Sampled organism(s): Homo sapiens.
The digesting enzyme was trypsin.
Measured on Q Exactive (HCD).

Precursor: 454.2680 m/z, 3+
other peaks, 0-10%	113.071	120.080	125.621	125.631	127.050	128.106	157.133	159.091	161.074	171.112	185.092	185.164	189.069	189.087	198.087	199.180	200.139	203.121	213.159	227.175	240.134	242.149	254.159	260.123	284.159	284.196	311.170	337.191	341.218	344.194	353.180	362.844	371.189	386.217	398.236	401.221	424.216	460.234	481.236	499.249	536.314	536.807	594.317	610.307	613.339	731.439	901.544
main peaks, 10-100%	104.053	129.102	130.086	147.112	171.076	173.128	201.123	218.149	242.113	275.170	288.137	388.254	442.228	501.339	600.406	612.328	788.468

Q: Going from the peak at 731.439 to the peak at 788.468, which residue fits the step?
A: The difference is 57.029, which corresponds to glycine (G), residue mass 57.021.

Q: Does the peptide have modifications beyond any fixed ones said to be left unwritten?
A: No modifications to list.

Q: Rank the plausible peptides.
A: SITSALGMVLLGAK
Estimated confidence: very strong

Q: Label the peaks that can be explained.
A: 147.112 -> y1, 218.149 -> y2, 275.170 -> y3, 388.254 -> y4, 501.339 -> y5, 600.406 -> y6, 731.439 -> y7, 788.468 -> y8, 901.544 -> y9, 201.123 -> b2, 460.234 -> b5, 129.102 -> y1-H2O, 130.086 -> y1-NH3, 200.139 -> y2-H2O, 284.159 -> b3-H2O, 371.189 -> b4-H2O, 442.228 -> b5-H2O, 612.328 -> b7-H2O, 173.128 -> a2, 161.074 -> int. GM-CO, 171.076 -> int. TS-H2O, 171.112 -> int. LG, 185.164 -> int. VL-CO, 189.069 -> int. GM, 189.087 -> int. TS, 199.180 -> int. LL-CO, 213.159 -> int. VL, 227.175 -> int. LL, 242.113 -> int. TSA-H2O, 242.149 -> int. ALG, 260.123 -> int. TSA, 284.196 -> int. LLG, 288.137 -> int. GMV, 401.221 -> int. LGMV, 104.053 -> imm(M)

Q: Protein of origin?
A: Serpin B3 (SERPINB3, P29508), residues 33 to 46; number of other genes with the same peptide: 1.

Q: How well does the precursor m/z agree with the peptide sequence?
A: Theory gives m/z 454.2671; the error is then +1.9 ppm.

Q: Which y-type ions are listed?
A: y1, y2, y3, y4, y5, y6, y7, y8 and y9.